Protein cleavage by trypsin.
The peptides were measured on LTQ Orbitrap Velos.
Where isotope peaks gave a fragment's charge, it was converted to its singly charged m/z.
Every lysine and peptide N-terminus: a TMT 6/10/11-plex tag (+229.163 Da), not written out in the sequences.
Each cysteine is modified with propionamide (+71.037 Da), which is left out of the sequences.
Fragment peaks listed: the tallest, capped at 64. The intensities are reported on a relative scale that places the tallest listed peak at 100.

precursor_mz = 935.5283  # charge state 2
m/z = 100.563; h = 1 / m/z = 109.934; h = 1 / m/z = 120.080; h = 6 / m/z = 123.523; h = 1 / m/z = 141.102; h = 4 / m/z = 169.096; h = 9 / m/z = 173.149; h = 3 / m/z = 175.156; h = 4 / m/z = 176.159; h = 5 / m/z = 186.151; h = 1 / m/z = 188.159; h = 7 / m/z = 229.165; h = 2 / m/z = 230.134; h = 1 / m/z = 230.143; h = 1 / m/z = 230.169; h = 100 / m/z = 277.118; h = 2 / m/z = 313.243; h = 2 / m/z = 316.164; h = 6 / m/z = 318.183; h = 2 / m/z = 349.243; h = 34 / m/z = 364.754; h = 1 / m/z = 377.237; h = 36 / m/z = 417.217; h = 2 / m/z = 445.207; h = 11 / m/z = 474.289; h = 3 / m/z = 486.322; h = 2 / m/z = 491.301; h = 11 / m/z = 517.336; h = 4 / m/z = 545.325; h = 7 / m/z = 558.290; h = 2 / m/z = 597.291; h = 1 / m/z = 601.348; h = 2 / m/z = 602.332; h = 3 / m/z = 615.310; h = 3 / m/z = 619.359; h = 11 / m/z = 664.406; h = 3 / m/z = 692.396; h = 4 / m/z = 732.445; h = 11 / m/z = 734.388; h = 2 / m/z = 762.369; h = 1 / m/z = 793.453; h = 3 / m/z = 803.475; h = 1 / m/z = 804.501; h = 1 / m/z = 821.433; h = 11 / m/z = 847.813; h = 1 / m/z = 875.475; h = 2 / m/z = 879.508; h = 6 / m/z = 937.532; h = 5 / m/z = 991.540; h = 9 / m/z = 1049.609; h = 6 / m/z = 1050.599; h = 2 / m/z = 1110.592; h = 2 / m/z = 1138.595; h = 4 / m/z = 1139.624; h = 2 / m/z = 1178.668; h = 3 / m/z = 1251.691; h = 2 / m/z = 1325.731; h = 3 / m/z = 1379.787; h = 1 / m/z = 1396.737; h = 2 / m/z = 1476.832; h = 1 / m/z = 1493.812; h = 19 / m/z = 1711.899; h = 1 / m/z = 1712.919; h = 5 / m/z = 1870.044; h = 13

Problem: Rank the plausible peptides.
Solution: FPAFELGFLQKD
Conf.: high, 99%
Also possible: none close

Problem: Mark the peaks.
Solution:
Imm-F: 120.080
internal PA-CO: 141.102
internal PA: 169.096
cleaved tag: 230.169
internal FE: 277.118
internal PAF: 316.164
a1: 349.243
b1: 377.237
internal PAFE: 445.207
b2: 474.289
internal QK: 486.322
y2: 491.301
a3: 517.336
b3: 545.325
internal PAFEL: 558.290
y3-H2O: 601.348
y3-NH3: 602.332
internal PAFELG: 615.310
y3: 619.359
b4: 692.396
y4: 732.445
b5: 821.433
y5: 879.508
b7: 991.540
y7: 1049.609
b8: 1138.595
y8: 1178.668
b9: 1251.691
y9: 1325.731
y11: 1493.812
parent: 1870.044